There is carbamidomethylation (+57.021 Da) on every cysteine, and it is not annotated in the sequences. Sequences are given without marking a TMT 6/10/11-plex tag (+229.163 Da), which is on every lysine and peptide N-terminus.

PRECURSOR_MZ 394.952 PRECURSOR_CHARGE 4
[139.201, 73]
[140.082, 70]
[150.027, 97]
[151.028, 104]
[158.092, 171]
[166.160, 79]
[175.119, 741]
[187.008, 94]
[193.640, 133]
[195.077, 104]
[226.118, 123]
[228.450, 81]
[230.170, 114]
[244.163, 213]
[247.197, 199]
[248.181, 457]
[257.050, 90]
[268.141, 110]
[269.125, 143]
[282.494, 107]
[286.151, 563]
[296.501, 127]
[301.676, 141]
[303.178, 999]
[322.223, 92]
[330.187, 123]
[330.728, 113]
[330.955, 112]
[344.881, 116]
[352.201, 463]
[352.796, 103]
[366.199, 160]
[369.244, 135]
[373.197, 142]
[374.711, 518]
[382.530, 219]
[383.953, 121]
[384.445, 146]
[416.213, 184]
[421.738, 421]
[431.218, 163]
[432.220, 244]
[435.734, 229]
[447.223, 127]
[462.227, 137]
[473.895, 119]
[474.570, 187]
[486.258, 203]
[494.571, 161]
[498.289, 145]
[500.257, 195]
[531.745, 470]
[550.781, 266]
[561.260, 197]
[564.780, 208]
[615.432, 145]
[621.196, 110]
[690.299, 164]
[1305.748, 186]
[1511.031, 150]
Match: RESEREEEQR [0.99]
PTMs: only the fixed ones
Elemental formula: C59[13C]4H106N21[15N]O25
Matched intensity: 43%
Protein: Epidermal growth factor receptor substrate 15 (EPS15, P42566)
Taxon: Homo sapiens
Neutral mass: 1575.779 Da
Order taken from the database: none
Fragment assignments: 175.119 = y1; 303.178 = y2; 432.220 = y3; 561.260 = y4; 690.299 = y5; 531.745 = y8(2+); 193.640 = b1(2+); 301.676 = b3(2+); 366.199 = b4(2+); 296.501 = b5(3+); 382.530 = b7(3+); 158.092 = y1-NH3; 286.151 = y2-NH3; 498.289 = b2-NH3; 435.734 = b5-NH3(2+); 500.257 = b6-NH3(2+); 564.780 = b7-NH3(2+); 230.170 = tag ion

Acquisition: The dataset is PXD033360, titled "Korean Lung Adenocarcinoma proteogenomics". Organism of origin: Homo sapiens. Sample conditions: material: lung tissue; clinical group: never-smoker lung adenocarcinoma without EGFR or ALK alteration; extract: tryptic peptides, high-pH reversed-phase fraction, global proteome; fraction: 10. Digestion: trypsin. The peptide ions were fragmented by HCD; the mass spectrometer was Q Exactive.